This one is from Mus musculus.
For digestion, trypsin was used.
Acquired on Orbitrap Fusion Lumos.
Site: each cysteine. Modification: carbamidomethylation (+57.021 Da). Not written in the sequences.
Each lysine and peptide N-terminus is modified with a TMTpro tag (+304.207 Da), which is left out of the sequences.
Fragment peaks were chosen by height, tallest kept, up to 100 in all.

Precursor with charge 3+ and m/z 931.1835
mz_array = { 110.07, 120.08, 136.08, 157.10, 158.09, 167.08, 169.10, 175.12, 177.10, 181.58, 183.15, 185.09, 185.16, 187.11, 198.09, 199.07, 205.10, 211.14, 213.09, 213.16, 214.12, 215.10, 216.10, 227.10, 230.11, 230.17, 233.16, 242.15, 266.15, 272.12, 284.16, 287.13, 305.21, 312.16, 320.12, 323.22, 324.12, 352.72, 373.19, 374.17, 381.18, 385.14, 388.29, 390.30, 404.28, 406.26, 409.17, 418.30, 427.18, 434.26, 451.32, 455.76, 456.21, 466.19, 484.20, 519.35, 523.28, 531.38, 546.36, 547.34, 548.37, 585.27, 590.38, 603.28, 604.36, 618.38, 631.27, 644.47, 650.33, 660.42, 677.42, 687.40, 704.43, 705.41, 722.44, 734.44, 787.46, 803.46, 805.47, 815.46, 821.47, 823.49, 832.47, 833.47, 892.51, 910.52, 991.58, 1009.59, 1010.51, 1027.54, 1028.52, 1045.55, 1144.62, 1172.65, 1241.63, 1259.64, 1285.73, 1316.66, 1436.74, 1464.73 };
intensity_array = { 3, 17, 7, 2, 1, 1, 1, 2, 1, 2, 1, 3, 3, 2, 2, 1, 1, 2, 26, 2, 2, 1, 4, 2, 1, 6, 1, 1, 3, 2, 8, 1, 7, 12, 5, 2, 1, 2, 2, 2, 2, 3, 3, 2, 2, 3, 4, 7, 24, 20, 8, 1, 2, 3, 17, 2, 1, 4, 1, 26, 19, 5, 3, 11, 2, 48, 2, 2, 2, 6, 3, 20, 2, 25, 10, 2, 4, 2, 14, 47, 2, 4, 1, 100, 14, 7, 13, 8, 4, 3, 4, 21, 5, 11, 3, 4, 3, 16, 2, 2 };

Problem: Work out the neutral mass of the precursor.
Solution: Evaluating 3 × (m/z − 1.00728) gives 2790.529 Da.

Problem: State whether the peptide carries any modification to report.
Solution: No reportable modification.

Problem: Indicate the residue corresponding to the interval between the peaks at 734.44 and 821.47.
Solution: A residue mass of 87.03, that of serine (S), matches the observed gap of 87.03.

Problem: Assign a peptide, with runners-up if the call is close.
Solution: IIEYSVYLAIQSSQASGEPK 0.99

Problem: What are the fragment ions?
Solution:
y2 548.37
y6 892.51
b4-H2O 805.47
b6-H2O 991.58
b7 1172.65
b6 1009.59
y1 451.32
intact tag 305.21
b1 418.30
imm Y 136.08
b5 910.52
b3 660.42
b4 823.49
b2 531.38
y3 677.42
b8 1285.73
y4 734.44
a1 390.30
y5-H2O 803.46
y5 821.47

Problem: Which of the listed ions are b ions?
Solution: b1, b2, b3, b4, b5, b6, b7 and b8.